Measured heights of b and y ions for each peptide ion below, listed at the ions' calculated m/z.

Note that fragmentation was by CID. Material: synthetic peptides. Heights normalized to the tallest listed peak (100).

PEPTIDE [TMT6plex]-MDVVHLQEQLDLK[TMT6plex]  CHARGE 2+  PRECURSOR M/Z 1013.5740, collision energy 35
361.211;8 [b1]
376.276;25 [y1]
462.762;1 [b6²⁺]
476.238;91 [b2]
489.360;100 [y2]
575.306;54 [b3]
591.313;2 [b8²⁺]
604.387;19 [y3]
655.342;6 [b9²⁺]
674.374;79 [b4]
676.890;8 [y9²⁺]
711.884;3 [b10²⁺]
717.471;45 [y4]
726.425;2 [y10²⁺]
769.398;9 [b11²⁺]
775.959;5 [y11²⁺]
811.433;69 [b5]
825.940;3 [b12²⁺]
833.472;3 [y12²⁺]
845.529;29 [y5]
924.517;46 [b6]
974.572;33 [y6]
1052.576;21 [b7]
1102.631;33 [y7]
1181.619;27 [b8]
1215.715;48 [y8]
1309.677;46 [b9]
1352.774;67 [y9]
1422.761;12 [b10]
1451.842;25 [y10]
1537.788;75 [b11]
1550.910;24 [y11]
1650.872;10 [b12]
1665.937;6 [y12]

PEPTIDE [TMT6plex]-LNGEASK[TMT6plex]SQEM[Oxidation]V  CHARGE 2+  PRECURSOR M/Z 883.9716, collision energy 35
343.254;9 [b1]
457.297;6 [b2]
514.319;3 [b3]
527.276;2 [y7²⁺]
579.848;11 [b7²⁺]
609.255;3 [y5]
623.364;8 [b8²⁺]
643.361;22 [b4]
655.827;1 [y10²⁺]
687.393;23 [b9²⁺]
712.848;2 [y11²⁺]
714.398;11 [b5]
751.914;100 [b10²⁺]
801.430;8 [b6]
825.432;48 [b11²⁺]
966.513;4 [y6]
1053.545;7 [y7]
1124.582;15 [y8]
1158.688;7 [b7]
1245.720;3 [b8]
1253.625;1 [y9]
1310.646;8 [y10]
1373.779;1 [b9]
1424.689;6 [y11]
1502.822;1 [b10]

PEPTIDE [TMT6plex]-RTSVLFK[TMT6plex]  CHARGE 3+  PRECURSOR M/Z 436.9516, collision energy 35
188.642;1 [y1²⁺]
193.639;4 [b1²⁺]
244.163;6 [b2²⁺]
262.176;8 [y2²⁺]
287.679;15 [b3²⁺]
318.718;2 [y3²⁺]
337.213;19 [b4²⁺]
368.252;2 [y4²⁺]
376.276;71 [y1]
386.271;6 [b1]
393.755;41 [b5²⁺]
411.768;7 [y5²⁺]
462.292;3 [y6²⁺]
467.290;20 [b6²⁺]
487.319;2 [b2]
523.344;100 [y2]
574.351;4 [b3]
636.428;30 [y3]
673.419;9 [b4]
735.497;6 [y4]
786.503;8 [b5]
822.529;5 [y5]
923.576;1 [y6]
933.572;2 [b6]

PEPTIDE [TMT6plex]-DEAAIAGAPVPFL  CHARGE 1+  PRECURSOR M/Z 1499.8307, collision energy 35
474.240;14 [b2]
475.292;4 [y4]
545.277;22 [b3]
572.344;2 [y5]
616.314;49 [b4]
729.398;48 [b5]
771.440;1 [y8]
800.435;43 [b6]
857.457;47 [b7]
928.494;100 [b8]
1025.547;7 [b9]
1026.598;12 [y11]
1124.615;33 [b10]
1368.736;3 [b12]

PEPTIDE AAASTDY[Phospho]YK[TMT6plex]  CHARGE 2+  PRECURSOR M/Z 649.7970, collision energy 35
214.119;8 [b3]
301.151;10 [b4]
376.276;81 [y1]
402.198;6 [b5]
449.201;14 [y4²⁺]
499.725;34 [y5²⁺]
517.225;14 [b6]
539.339;86 [y2]
543.241;100 [y6²⁺]
578.760;63 [y7²⁺]
614.278;21 [y8²⁺]
760.255;19 [b7]
782.369;56 [y3]
897.396;84 [y4]
923.318;25 [b8]
998.443;59 [y5]
1085.475;21 [y6]
1156.512;2 [y7]